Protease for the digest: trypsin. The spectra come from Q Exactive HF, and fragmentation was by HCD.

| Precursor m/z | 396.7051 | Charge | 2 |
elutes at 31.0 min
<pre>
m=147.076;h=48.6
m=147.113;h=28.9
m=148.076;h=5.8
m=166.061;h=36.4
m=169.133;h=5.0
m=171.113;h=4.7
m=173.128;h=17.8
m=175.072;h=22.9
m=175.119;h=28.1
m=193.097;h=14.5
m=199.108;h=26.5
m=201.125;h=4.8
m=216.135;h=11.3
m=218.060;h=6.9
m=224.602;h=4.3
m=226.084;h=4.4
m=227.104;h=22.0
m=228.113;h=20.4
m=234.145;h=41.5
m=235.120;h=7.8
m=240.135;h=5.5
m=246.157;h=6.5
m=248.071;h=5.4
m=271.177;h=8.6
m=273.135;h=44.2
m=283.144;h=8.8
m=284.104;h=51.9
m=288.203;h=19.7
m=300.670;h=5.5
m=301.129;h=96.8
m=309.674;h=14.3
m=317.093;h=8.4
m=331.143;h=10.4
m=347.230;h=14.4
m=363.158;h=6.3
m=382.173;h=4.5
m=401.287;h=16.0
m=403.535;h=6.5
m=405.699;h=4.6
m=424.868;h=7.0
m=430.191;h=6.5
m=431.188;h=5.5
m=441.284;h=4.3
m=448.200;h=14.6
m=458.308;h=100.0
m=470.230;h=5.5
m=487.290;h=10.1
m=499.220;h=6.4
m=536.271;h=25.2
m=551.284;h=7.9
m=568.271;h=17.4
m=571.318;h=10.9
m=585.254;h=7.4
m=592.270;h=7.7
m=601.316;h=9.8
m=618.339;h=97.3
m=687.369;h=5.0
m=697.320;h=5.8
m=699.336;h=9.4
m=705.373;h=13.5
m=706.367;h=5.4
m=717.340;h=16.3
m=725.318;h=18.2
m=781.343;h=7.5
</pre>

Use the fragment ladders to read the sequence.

The precursor has m/z 396.7051 and charge 2+, which gives a neutral mass of 791.396 Da.

y series, read from the C-terminus, starting from water plus a proton (19.018):
y1 175.119: +156.101 = R
y2 288.203: +113.084 = L/I
y3 401.287: +113.084 = L/I
y4 458.308: +57.021 = G
y5 618.339: +160.031 = C(+57.02)
y6 705.373: +87.034 = S
Subtracting the last y ion from MH+: 87.03 = S

The peptide that matches is SSC[Carbamidomethyl]GLLR, with a calculated mass of 791.396 Da. The mass differences alone cannot distinguish L from I.

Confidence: 0.99
Marked peaks: 175.12 is y1, 288.20 is y2, 401.29 is y3, 458.31 is y4, 618.34 is y5, 309.67 is y5(2+), 705.37 is y6, 175.07 is b2, 271.18 is y2-NH3, 441.28 is y4-NH3, 601.32 is y5-NH3, 317.09 is b3-H2O, 147.08 is a2, 331.14 is int. C[Carbamidomethyl]GL
Likely interfering peptide: FYHPEKDDGM[Oxidation]LSK, charge 4, m/z 396.43; its peaks: 147.11 is y1, 234.15 is y2, 347.23 is y3, 448.20 is b3, 551.28 is y5, 781.34 is y7